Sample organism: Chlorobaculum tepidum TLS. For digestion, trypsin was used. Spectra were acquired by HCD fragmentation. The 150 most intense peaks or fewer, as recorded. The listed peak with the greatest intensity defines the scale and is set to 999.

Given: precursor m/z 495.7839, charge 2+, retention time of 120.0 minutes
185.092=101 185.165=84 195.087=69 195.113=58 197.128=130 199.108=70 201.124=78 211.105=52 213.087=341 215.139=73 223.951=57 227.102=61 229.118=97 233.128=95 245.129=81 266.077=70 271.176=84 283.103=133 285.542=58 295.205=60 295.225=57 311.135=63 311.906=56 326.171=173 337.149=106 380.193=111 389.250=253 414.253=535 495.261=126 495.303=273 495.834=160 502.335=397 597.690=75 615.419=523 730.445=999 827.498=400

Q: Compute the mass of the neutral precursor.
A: 989.553 Da; that is (m/z − 1.00728) times 2.

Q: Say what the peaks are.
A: y(3) +TLR 389.250 | y(4) +I 502.335 | y(5) +L 615.419 | y(6) +D 730.445 | y(7) +P 827.498 | y(7)^2 414.253 | y(2)-NH3 271.176 | a(2) 233.128 | internal-PD-CO 185.092 | internal-IT-H2O 197.128 | internal-DL-CO 201.124 | internal-PD 213.087 | internal-IT 215.139 | internal-DL 229.118 | internal-PDL 326.171

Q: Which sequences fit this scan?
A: YPDLITLR [near certain, 99%]

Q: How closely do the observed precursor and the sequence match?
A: A theoretical m/z of 495.7846 puts the error at -1.3 ppm.

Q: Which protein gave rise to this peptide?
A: Ribonuclease II family protein (CT1000, Q8KDP5), residues 367 to 374.

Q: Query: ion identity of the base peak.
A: The peak at m/z 730.445 is the ion y(6), which here means the last 6 residues (DLITLR), charge 1+.

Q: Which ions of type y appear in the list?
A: y3, y4, y5, y6 and y7.